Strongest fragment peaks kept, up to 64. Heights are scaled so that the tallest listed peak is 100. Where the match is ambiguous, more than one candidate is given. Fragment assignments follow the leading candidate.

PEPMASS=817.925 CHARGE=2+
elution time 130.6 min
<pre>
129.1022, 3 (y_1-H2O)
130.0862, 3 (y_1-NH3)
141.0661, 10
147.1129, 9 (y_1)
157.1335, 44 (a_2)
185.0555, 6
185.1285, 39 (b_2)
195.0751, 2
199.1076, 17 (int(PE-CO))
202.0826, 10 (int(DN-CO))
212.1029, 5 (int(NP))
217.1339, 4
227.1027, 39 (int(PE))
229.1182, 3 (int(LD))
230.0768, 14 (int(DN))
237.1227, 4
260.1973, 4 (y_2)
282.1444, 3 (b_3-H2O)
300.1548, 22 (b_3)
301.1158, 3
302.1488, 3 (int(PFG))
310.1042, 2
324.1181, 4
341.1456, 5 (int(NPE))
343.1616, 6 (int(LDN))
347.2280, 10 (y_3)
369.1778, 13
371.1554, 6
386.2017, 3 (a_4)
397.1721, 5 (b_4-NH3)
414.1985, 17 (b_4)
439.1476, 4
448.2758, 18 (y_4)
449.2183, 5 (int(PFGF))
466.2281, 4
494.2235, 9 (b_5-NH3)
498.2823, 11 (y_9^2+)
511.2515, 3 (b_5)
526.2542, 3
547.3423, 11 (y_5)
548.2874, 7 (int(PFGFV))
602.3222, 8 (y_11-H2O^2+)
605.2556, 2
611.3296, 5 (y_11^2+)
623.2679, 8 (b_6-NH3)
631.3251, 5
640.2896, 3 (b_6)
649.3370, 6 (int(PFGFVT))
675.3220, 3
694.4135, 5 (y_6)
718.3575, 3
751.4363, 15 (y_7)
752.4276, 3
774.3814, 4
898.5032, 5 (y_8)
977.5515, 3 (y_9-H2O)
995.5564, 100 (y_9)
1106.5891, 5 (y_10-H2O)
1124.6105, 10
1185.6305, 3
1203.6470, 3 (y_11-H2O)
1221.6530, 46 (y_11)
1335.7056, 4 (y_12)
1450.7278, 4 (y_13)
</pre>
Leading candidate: ALDNPEPFGFVTSLK (confidence 99%)
Mods: none | Calculated mass: 1633.8352 Da | Matched intensity: 85% | Cleavages seen: 13 of 14 | Source protein: Uncharacterized protein (CHLRE_08g361500v5, A0A2K3DGK2) | Species: Chlamydomonas reinhardtii | Stretches of unproven order: A1-L2

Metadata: Species of origin: Chlamydomonas reinhardtii. Digest: trypsin. Spectrometer: Q Exactive.